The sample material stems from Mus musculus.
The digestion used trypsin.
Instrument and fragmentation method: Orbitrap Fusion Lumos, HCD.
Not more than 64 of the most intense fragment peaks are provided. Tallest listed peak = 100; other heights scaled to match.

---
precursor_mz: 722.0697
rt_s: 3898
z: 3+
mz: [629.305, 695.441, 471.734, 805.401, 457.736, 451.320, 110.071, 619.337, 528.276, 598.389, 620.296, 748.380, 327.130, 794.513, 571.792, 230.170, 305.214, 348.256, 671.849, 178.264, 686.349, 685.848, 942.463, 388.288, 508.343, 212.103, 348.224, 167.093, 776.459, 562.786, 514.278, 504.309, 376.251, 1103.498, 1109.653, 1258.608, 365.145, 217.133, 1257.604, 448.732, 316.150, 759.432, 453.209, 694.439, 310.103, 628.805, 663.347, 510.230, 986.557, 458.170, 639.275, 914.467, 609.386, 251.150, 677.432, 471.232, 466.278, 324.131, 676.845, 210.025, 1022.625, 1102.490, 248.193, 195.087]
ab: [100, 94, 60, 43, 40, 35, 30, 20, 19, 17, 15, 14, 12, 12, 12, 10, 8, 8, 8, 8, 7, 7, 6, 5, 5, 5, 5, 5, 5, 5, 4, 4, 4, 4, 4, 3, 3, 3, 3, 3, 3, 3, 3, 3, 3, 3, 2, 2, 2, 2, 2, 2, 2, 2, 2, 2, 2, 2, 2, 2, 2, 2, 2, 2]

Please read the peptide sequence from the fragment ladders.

A precursor at m/z 722.0697 with charge 3+ means a neutral mass of 2163.187 Da.

Start at 19.018 (water plus a proton) and follow the y series from the C-terminus:
y1 451.320: +432.302 = K(+304.21)
y2 598.389: +147.069 = F
y3 695.441: +97.052 = P
y4 794.513: +99.072 = V
y6 1022.625: +228.112 = a gap consistent with D + L/I, or E + V, or M + P
y7 1109.653: +87.028 = S
MH+ minus the last y ion: 1054.54 = residues left unassigned

b-ion ladder, read starting at the N-terminus, from a single proton (1.007):
b1 376.251: +375.244 = A with the terminal +304.21
b2 504.309: +128.058 = Q
b3 619.337: +115.028 = D
b4 748.380: +129.043 = E
b5 805.401: +57.021 = G
b6 942.463: +137.062 = H
b ion 1257.604: +315.141 = a gap consistent with E + W

Across the two ladders, b 942.463 to the complement of y 1109.653: 113.09 = L/I
Across the two ladders, b 1257.604 to the complement of y 1022.625: 115.03 = D
Across the two ladders, b 1257.604 to the complement of y 794.513: 113.08 = L/I

Match: [TMTpro]-AQDEGHLSDIVPFK[TMTpro], calculated mass 2163.182 Da. Telling L from I takes more than these masses.

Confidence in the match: almost certain
Ions assigned: H immonium at 110.071; internal GH-CO at 167.093; internal GH at 195.087; internal HL at 251.150; cleaved tag at 305.214; internal LSD at 316.150; internal EGH at 324.131; y3++ at 348.224; a1 at 348.256; b1 at 376.251; y1 at 451.320; internal HLSD at 453.209; b6++ at 471.734; b2 at 504.309; b7++ at 528.276; b8-H2O++ at 562.786; b8++ at 571.792; y2 at 598.389; b3 at 619.337; b9-H2O++ at 620.296; b9++ at 629.305; b10-H2O++ at 676.845; y3-H2O at 677.432; b10++ at 685.848; b10++ M+1 at 686.349; y3 at 695.441; b4 at 748.380; y4 at 794.513; b5 at 805.401; a6 at 914.467; b6 at 942.463; y6 at 1022.625; y7 at 1109.653; b9 at 1257.604; b9 M+1 at 1258.608